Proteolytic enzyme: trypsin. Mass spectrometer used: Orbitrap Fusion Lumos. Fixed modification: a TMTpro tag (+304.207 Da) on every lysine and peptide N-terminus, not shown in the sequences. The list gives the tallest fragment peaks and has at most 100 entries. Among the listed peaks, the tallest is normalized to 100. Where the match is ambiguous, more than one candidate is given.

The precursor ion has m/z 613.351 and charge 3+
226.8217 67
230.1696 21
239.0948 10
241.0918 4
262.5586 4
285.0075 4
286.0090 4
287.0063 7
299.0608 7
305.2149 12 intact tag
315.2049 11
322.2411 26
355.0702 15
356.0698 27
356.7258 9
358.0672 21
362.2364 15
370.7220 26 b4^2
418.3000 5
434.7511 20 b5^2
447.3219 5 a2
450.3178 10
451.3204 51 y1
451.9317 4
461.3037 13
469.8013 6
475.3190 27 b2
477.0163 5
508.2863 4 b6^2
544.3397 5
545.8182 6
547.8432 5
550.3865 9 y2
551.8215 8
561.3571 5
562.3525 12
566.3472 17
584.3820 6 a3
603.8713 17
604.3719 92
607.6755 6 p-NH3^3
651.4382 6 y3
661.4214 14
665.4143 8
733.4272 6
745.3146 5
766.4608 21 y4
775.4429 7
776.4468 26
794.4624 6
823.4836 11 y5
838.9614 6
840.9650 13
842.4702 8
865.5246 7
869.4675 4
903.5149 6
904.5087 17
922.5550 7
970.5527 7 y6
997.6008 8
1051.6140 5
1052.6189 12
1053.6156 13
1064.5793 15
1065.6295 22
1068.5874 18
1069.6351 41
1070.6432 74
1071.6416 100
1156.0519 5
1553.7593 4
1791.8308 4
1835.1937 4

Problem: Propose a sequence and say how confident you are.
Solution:
1) AVHQQFGDTVK (confidence 0.99)

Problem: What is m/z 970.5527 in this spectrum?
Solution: m/z 970.5527 is assigned as y6, that is, the last 6 residues (FGDTVK), charge 1+.

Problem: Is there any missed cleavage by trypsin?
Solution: Count: 0.